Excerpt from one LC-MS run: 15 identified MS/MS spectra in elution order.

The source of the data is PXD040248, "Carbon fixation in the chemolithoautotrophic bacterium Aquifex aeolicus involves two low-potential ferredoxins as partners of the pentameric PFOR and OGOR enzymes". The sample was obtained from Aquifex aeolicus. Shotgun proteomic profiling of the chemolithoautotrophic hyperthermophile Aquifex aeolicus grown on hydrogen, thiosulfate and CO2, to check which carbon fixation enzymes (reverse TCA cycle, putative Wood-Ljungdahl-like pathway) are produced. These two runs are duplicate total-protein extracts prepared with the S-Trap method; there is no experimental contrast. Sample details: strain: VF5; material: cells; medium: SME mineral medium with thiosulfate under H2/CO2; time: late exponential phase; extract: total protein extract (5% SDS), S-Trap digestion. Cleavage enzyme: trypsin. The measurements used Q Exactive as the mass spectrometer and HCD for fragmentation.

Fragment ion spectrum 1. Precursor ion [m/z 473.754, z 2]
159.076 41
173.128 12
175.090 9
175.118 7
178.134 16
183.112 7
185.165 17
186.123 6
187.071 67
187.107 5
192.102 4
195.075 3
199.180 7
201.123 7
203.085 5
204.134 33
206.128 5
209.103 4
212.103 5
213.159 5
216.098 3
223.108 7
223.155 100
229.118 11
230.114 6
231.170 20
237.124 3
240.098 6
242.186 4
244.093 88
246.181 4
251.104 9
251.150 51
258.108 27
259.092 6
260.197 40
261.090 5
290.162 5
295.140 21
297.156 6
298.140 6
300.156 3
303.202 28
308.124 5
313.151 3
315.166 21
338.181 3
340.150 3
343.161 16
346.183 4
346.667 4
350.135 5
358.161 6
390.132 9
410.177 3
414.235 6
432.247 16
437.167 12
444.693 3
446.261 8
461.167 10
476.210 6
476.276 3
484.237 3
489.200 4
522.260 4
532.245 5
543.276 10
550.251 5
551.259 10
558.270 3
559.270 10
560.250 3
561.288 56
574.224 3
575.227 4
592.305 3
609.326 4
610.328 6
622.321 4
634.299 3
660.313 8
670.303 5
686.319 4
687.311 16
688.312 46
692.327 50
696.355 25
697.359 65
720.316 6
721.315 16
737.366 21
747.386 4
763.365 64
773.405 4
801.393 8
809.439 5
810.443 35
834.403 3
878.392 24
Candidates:
1. HISYGEIK (confidence 99%)
Monoisotopic mass: 945.4920 Da
Matched intensity: 18%
Bonds covered: 6 of 7
Species: Aquifex aeolicus
Measured neutral mass: 945.493 Da
What each peak is: 223.155: a2, 251.150: b2, 260.197: y2, 696.355: y6, 687.311: b6, 446.261: y4, 809.439: y7, 242.186: y2-H2O, 609.326: y5, 338.181: b3, 558.270: b5

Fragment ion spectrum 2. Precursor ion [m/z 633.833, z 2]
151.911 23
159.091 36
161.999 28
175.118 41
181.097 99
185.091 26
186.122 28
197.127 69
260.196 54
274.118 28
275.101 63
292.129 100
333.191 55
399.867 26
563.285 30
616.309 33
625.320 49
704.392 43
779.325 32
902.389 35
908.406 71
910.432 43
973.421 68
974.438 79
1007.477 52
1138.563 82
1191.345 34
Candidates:
1. KGDYVSEEVLK (confidence 98%)
Monoisotopic mass: 1265.6503 Da
Matched intensity: 31%
Bonds covered: 5 of 10
Species: Aquifex aeolicus
Measured neutral mass: 1265.651 Da
What each peak is: 1138.563: y10, 908.406: b8, 260.196: y2, 1007.477: b9, 625.320: precursor-NH3++, 704.392: y6, 563.285: b5, 186.122: b2

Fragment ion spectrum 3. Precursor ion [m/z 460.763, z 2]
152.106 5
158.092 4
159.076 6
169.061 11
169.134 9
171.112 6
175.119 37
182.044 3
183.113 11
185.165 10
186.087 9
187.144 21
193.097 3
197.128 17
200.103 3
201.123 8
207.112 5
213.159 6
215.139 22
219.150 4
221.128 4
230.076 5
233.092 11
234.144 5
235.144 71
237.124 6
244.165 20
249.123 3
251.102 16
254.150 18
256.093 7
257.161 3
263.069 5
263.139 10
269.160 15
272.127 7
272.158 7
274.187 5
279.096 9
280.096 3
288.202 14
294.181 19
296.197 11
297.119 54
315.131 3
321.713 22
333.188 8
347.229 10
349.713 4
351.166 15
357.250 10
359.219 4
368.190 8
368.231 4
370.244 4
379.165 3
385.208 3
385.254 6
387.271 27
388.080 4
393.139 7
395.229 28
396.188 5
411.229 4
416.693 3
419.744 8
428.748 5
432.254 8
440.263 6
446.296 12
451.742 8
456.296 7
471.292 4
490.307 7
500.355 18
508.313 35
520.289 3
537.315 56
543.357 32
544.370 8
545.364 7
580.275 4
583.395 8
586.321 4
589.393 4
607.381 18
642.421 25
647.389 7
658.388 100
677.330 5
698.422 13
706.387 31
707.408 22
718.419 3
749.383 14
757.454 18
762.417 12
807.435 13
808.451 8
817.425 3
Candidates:
1. YVDGVIVR (confidence 99%)
Monoisotopic mass: 919.5127 Da
Matched intensity: 25%
Bonds covered: 6 of 7
Species: Aquifex aeolicus
Measured neutral mass: 919.511 Da
What each peak is: 658.388: y6, 235.144: a2, 175.119: y1, 543.357: y5, 387.271: y3, 757.454: y7, 263.139: b2, 274.187: y2, 158.092: y1-NH3, 370.244: y3-NH3, 385.208: DGVI internal, 257.161: y2-NH3
Likely interfering peptide: AVYDNLPK [z=2] - 171.112: b2, 244.165: y2, 357.250: y3, 471.292: y4, 586.321: y5, 749.383: y6

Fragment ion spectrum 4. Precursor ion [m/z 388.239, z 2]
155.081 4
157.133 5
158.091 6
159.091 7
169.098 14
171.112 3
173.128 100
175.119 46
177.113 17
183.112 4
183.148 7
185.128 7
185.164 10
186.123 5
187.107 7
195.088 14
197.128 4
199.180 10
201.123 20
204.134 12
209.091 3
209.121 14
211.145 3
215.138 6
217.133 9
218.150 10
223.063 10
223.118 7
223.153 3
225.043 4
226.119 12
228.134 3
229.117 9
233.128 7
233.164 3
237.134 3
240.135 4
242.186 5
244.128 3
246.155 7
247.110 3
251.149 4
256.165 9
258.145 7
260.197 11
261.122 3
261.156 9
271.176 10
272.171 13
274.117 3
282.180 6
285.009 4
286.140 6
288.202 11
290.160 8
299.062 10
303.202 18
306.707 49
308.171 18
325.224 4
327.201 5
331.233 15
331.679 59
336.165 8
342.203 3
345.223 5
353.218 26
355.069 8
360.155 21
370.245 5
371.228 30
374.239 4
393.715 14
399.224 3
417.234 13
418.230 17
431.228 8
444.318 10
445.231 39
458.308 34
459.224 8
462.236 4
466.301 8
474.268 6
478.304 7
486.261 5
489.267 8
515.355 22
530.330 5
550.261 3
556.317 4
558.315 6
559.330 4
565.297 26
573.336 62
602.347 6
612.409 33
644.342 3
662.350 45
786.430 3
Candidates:
1. YPAIAIK (confidence 90%)
Monoisotopic mass: 774.4640 Da
Matched intensity: 13%
Bonds covered: 5 of 6
Species: Aquifex aeolicus
Measured neutral mass: 774.463 Da
What each peak is: 306.707: y6++, 612.409: y6, 515.355: y5, 331.233: y3, 260.197: y2, 444.318: y4, 233.128: a2, 242.186: y2-H2O, 261.122: b2

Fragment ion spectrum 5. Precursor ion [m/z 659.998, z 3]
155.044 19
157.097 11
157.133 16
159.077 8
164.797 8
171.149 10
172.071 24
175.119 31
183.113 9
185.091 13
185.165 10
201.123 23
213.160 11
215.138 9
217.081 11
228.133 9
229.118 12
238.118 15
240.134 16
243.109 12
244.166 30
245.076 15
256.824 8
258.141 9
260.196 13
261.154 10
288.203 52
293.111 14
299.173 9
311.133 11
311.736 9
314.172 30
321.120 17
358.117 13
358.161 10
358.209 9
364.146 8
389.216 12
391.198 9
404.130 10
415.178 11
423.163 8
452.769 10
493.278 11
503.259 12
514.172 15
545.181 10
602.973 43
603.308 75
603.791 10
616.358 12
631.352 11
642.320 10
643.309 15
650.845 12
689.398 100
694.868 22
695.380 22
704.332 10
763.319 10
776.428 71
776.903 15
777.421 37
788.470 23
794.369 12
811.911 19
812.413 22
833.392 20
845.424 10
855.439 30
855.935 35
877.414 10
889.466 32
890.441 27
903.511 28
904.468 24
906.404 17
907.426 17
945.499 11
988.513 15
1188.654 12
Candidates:
1. GNPSAYEASLVGHSLHNPK (confidence 99%)
Monoisotopic mass: 1976.9704 Da
Matched intensity: 29%
Bonds covered: 10 of 18
Species: Aquifex aeolicus
Measured neutral mass: 1976.972 Da
What each peak is: 603.308: y17+++ isotope, 602.973: y17+++, 855.935: y16++ isotope, 889.466: y8, 855.439: y16++, 244.166: y2, 172.071: b2, 812.413: y15++ isotope, 694.868: y13++, 695.380: y6, 811.911: y15++, 155.044: b2-NH3, 907.426: b18-H2O++, 988.513: y9, 1188.654: y11, 358.209: y3

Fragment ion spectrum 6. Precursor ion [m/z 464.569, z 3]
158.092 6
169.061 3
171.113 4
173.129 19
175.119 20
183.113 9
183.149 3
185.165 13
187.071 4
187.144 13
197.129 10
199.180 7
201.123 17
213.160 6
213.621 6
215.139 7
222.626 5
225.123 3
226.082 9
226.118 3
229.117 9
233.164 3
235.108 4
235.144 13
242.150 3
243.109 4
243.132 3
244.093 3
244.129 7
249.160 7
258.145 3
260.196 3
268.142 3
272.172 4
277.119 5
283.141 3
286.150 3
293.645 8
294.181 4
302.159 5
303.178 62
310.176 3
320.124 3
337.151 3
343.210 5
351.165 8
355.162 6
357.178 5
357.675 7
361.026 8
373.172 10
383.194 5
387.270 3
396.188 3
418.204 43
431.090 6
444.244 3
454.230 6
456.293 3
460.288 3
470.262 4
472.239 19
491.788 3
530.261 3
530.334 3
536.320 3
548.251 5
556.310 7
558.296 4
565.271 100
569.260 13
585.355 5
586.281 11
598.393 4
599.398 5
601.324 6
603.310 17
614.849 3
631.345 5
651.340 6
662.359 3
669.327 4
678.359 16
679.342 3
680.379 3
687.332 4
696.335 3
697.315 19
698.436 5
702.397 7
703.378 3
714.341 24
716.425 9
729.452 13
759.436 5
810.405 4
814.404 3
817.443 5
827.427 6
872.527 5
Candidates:
1. KDEVNQLFDGAR (confidence 99%)
Monoisotopic mass: 1390.6841 Da
Matched intensity: 54%
Bonds covered: 9 of 11
Species: Aquifex aeolicus
Measured neutral mass: 1390.685 Da
What each peak is: 565.271: y5, 303.178: y3, 418.204: y4, 714.341: b6, 175.119: y1, 697.315: b6-NH3, 472.239: b4, 201.123: EV-CO internal, 678.359: y6, 569.260: b5-NH3, 586.281: b5, 373.172: b3, 229.117: EV internal, 293.645: b5++, 244.129: b2, 357.675: b6++, 158.092: y1-NH3, 355.162: b3-H2O, 827.427: b7, 454.230: b4-H2O, 548.251: y5-NH3, 810.405: b7-NH3, 243.109: NQ internal, 242.150: QL internal, 444.244: a4, 696.335: b6-H2O, 286.150: y3-NH3, 244.093: DGA internal, 283.141: y5++, 320.124: FDG internal, 226.118: b2-H2O

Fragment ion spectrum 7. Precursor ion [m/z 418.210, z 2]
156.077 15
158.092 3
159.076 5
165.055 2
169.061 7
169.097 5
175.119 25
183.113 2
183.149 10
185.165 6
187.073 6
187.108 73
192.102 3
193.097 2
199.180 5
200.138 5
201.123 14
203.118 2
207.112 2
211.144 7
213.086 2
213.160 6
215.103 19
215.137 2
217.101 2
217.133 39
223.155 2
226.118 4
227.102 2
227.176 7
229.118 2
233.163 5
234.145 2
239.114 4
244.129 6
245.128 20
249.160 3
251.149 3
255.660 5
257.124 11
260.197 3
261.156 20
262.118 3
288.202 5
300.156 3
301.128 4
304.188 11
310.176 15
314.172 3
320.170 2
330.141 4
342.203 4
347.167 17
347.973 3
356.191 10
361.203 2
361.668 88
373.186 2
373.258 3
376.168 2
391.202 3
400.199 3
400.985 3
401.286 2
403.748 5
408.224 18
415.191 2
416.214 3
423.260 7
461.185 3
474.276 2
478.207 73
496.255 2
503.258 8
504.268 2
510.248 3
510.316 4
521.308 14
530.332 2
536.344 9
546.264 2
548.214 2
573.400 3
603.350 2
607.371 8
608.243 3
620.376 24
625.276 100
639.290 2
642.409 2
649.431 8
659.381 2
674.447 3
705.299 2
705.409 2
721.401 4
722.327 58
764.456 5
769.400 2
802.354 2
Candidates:
1. IPFMGDR (confidence 99%)
Monoisotopic mass: 834.4058 Da
Matched intensity: 48%
Bonds covered: 5 of 6
Species: Aquifex aeolicus
Measured neutral mass: 834.405 Da
What each peak is: 625.276: y5, 361.668: y6++, 478.207: y4, 722.327: y6, 217.133: PF-CO internal, 175.119: y1, 245.128: PF internal, 347.167: y3, 183.149: a2, 211.144: b2, 330.141: y3-NH3, 461.185: y4-NH3, 158.092: y1-NH3, 608.243: y5-NH3, 548.214: PFMGD internal, 705.299: y6-NH3, 376.168: PFM internal

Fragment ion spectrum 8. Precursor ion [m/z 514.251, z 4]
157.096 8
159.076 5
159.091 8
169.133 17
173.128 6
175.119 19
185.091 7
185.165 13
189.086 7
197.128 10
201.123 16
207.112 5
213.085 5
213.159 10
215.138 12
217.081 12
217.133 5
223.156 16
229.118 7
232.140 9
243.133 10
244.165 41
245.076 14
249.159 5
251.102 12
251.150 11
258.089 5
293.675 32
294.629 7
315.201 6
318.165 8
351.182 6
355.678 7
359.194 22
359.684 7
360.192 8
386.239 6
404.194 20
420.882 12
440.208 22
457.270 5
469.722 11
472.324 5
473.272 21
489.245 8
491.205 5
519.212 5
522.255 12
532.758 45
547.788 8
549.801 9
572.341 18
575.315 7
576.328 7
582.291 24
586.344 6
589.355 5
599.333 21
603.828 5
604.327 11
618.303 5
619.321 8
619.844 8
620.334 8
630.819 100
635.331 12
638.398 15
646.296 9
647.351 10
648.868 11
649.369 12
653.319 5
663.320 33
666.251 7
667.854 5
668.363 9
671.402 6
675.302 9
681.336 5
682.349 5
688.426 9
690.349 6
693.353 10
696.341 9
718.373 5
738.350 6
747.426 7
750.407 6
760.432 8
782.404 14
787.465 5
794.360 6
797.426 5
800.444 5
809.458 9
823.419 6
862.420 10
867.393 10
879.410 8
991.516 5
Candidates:
1. GSHNGPLMPVSFEDARPSR (confidence 90%)
Monoisotopic mass: 2052.9800 Da
Matched intensity: 28%
Bonds covered: 7 of 18
Species: Aquifex aeolicus
Measured neutral mass: 2052.975 Da
What each peak is: 630.819: y11++, 532.758: y9++, 663.320: b7, 293.675: y5++, 582.291: y10++, 175.119: y1, 420.882: y11+++, 675.302: PVSFED internal, 646.296: b7-NH3, 696.341: y12++, 489.245: y8++, 586.344: y5, 794.360: b8

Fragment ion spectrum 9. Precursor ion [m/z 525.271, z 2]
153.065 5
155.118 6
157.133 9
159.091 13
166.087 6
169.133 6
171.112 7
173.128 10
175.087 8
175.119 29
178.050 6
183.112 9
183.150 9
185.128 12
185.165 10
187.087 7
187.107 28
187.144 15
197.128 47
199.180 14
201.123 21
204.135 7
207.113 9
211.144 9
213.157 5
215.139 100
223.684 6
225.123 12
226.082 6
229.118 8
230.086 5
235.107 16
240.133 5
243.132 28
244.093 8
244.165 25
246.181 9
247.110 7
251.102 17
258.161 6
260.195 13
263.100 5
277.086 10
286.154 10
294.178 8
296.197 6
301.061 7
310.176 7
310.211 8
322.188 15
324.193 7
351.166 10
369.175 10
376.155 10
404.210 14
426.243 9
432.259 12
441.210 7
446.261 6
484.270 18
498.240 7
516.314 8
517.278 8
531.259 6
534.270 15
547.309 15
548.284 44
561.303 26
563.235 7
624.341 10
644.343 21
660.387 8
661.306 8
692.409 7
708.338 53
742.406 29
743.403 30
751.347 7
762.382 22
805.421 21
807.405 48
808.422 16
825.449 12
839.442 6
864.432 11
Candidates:
1. EIVM(+15.99)EWVK (confidence 99%)
Monoisotopic mass: 1048.5263 Da
Matched intensity: 32%
Bonds covered: 5 of 7
Species: Aquifex aeolicus
Measured neutral mass: 1048.527 Da
What each peak is: 215.139: a2, 708.338: y5, 807.405: y6, 743.403: y6-CH4SO, 243.132: b2, 561.303: y4, 644.343: y5-CH4SO, 404.210: y6++, 159.091: W immonium, 225.123: b2-H2O, 432.259: y3, 376.155: VM(+15.99)E internal, 246.181: y2, 324.193: b3-H2O

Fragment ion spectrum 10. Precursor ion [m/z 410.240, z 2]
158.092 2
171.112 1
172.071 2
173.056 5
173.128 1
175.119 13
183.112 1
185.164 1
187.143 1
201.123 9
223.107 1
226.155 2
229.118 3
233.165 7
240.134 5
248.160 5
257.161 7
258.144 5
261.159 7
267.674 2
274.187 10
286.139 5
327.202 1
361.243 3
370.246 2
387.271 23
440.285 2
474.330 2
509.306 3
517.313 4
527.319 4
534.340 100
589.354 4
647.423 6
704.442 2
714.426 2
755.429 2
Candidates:
1. DGIFLVR (confidence 99%)
Monoisotopic mass: 818.4650 Da
Matched intensity: 79%
Bonds covered: 6 of 6
Species: Aquifex aeolicus
Measured neutral mass: 818.465 Da
What each peak is: 534.340: y4, 387.271: y3, 175.119: y1, 274.187: y2, 261.159: IF internal, 257.161: y2-NH3, 233.165: IF-CO internal, 647.423: y5, 286.139: b3, 258.144: a3, 173.056: b2, 517.313: y4-NH3, 267.674: y4++, 704.442: y6, 158.092: y1-NH3, 370.246: y3-NH3, 171.112: GI internal

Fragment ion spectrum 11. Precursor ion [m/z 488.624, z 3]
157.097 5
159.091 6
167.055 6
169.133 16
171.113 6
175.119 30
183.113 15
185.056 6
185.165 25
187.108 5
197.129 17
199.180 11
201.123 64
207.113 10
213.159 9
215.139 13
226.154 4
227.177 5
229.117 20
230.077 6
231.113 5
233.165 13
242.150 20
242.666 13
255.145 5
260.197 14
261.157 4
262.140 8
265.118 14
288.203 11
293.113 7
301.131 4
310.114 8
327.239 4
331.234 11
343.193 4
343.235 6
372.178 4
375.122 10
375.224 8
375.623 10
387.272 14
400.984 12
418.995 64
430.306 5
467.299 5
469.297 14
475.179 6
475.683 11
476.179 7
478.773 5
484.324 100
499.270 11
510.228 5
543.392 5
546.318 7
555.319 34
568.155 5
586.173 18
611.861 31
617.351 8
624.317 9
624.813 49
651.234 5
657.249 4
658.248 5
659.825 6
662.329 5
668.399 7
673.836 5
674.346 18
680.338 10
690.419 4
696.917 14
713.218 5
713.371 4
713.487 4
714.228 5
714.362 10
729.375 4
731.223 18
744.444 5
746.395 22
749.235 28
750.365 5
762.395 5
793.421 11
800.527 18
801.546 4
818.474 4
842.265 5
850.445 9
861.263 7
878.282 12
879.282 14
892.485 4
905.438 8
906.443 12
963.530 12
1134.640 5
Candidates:
1. AGLIGDHSAVIVALK (confidence 99%)
Monoisotopic mass: 1462.8508 Da
Matched intensity: 15%
Bonds covered: 11 of 14
Species: Aquifex aeolicus
Measured neutral mass: 1462.850 Da
What each peak is: 555.319: y11++, 611.861: y12++, 242.150: b3, 800.527: y8, 696.917: y14++, 469.297: y9++, 260.197: y2, 331.234: y3, 668.399: y13++, 546.318: y11-H2O++, 430.306: y4, 543.392: y5, 713.487: y7

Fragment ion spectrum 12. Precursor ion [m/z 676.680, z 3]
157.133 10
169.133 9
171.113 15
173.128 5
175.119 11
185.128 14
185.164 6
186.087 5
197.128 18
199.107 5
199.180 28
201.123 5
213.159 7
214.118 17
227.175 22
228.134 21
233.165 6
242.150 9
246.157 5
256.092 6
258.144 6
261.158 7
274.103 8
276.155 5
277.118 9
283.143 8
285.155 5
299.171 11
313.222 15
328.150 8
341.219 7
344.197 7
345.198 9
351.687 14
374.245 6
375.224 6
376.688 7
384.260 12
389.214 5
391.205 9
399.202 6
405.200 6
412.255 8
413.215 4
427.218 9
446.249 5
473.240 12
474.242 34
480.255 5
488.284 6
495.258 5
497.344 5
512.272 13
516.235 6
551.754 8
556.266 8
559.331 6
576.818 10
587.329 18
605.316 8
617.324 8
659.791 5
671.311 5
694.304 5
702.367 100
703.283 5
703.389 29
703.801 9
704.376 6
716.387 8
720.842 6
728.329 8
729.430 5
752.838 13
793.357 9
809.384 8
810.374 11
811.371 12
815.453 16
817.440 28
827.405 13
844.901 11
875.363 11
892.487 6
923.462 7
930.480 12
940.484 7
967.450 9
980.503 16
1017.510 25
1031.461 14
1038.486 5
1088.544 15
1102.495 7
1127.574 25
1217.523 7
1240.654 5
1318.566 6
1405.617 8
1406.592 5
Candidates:
1. VNANIGNSGLASDIPTEVEK (confidence 99%)
Monoisotopic mass: 2027.0171 Da
Matched intensity: 32%
Bonds covered: 12 of 19
Species: Aquifex aeolicus
Measured neutral mass: 2027.018 Da
What each peak is: 702.367: y6, 1017.510: y9, 214.118: b2, 815.453: y7, 1088.544: y10, 351.687: y6++, 827.405: b9, 930.480: y8, 810.374: b9-NH3, 299.171: ANI internal, 427.218: DIPT internal, 242.150: GLA internal, 328.150: PTE internal, 809.384: b9-H2O, 274.103: ASD internal, 605.316: y5, 940.484: b10, 923.462: b10-NH3, 375.224: y3, 258.144: y2-H2O, 256.092: ASD-H2O internal, 399.202: b4, 285.155: b3, 495.258: b5-NH3, 276.155: y2, 1240.654: y12-H2O, 413.215: NANI internal
Likely interfering peptide: GLGIAIVSTDAGVM(+15.99)TDHEAR [z=3] - 171.113: b2, 175.119: y1, 228.134: b3, 246.157: y2, 341.219: b4, 412.255: b5, 728.329: y6, 875.363: y7, 1031.461: y9, 1102.495: y10, 1217.523: y11, 1318.566: y12

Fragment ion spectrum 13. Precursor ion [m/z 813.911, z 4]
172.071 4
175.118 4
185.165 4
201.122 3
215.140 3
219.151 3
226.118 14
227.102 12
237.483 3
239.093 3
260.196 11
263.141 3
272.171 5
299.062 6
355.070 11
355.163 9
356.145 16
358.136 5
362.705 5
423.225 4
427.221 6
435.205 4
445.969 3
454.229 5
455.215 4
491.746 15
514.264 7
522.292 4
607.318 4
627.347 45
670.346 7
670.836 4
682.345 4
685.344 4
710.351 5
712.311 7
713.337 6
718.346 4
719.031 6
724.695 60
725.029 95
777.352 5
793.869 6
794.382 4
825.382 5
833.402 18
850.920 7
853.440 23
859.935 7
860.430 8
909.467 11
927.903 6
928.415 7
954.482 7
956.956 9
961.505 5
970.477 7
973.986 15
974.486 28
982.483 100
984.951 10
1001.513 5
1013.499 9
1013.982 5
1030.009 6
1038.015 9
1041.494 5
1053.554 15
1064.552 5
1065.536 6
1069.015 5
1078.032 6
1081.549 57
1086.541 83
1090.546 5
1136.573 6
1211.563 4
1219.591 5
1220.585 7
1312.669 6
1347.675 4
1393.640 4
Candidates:
1. VREEIPEEVPQEVEEIKEEKPEMSEIK (confidence 99%)
Monoisotopic mass: 3251.6119 Da
Matched intensity: 76%
Bonds covered: 17 of 26
Species: Aquifex aeolicus
Measured neutral mass: 3251.615 Da
What each peak is: 982.483: b8, 725.029: y18+++ isotope, 1086.541: y18++, 724.695: y18+++, 1081.549: b9, 627.347: b5, 974.486: y16++ isotope, 853.440: b7, 833.402: y7, 356.145: PEE internal, 491.746: b8++, 973.986: y16++, 1053.554: a9, 226.118: PQ internal, 227.102: PE internal, 909.467: y15++, 260.196: y2, 1038.015: y17++, 355.163: PQE internal, 860.430: y14++ isotope, 850.920: y14-H2O++, 1220.585: y10 isotope, 514.264: b4, 859.935: y14++, 712.311: PQEVEE internal, 1078.032: y18-NH3++, 427.221: b7++, 961.505: y8, 454.229: EVPQ internal, 362.705: b6++, 1219.591: y10, 1090.546: y9, 607.318: y5, 1347.675: y11, 455.215: PEEV internal, 718.346: b12++

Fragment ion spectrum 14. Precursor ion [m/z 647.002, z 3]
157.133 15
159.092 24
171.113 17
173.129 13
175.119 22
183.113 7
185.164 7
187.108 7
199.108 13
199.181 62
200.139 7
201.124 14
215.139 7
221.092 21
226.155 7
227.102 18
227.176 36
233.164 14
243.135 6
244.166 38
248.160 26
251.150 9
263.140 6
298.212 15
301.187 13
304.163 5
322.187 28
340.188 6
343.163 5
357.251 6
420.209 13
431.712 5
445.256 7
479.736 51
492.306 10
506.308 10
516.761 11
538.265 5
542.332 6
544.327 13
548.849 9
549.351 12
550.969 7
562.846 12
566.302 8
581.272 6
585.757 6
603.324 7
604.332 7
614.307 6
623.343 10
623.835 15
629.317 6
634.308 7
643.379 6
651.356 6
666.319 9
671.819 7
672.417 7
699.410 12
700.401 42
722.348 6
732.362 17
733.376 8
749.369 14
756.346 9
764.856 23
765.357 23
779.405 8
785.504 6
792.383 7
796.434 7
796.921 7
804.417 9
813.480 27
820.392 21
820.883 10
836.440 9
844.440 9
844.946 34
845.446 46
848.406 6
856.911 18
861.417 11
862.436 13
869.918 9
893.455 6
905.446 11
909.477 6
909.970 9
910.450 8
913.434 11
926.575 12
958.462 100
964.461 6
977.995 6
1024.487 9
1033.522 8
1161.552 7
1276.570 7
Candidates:
1. LIAIWDNNHITIDGDTK (confidence 99%)
Monoisotopic mass: 1937.9847 Da
Matched intensity: 21%
Bonds covered: 8 of 16
Species: Aquifex aeolicus
Measured neutral mass: 1937.984 Da
What each peak is: 199.181: a2, 227.176: b2, 248.160: y2, 159.092: W immonium, 765.357: y13++ isotope, 764.856: y13++, 856.911: y15++, 298.212: b3, 749.369: y7, 420.209: y4, 844.440: y8-H2O, 756.346: y13-NH3++, 671.819: y12++, 614.307: y11++, 848.406: y15-NH3++

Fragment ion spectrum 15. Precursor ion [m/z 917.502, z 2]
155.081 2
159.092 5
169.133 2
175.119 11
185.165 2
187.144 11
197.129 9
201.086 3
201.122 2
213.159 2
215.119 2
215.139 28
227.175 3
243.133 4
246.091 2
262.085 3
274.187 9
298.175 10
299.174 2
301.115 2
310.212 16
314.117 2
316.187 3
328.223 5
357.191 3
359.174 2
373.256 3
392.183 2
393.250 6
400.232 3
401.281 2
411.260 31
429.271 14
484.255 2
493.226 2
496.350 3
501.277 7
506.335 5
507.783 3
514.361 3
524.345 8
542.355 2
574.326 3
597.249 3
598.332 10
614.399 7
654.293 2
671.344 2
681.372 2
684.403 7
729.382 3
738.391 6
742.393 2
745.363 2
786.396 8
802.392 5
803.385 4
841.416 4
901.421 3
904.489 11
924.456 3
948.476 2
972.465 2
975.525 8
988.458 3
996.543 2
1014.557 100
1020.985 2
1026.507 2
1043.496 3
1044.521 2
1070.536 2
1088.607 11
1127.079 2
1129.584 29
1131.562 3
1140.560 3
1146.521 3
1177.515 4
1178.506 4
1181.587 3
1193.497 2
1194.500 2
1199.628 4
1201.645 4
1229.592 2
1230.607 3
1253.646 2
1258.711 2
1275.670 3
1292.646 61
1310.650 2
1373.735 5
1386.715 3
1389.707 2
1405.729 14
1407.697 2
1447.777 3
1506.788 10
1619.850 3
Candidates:
1. LTLTIYDPSTDQIVVR (confidence 99%)
Monoisotopic mass: 1832.9884 Da
Matched intensity: 62%
Bonds covered: 10 of 15
Species: Aquifex aeolicus
Measured neutral mass: 1832.989 Da
What each peak is: 1014.557: y9, 1292.646: y11, 411.260: b4-H2O, 1129.584: y10, 215.139: b2, 310.212: b3-H2O, 1405.729: y12, 429.271: b4, 187.144: a2, 175.119: y1, 1506.788: y13, 298.175: TLT-H2O internal, 197.129: b2-H2O, 274.187: y2, 524.345: b5-H2O, 614.399: y5, 328.223: b3, 507.783: y9++, 316.187: TLT internal, 514.361: a5, 373.256: y3, 1619.850: y14, 542.355: b5, 996.543: y9-H2O, 392.183: IYD internal, 213.159: IV internal, 185.165: IV-CO internal, 493.226: TIYD internal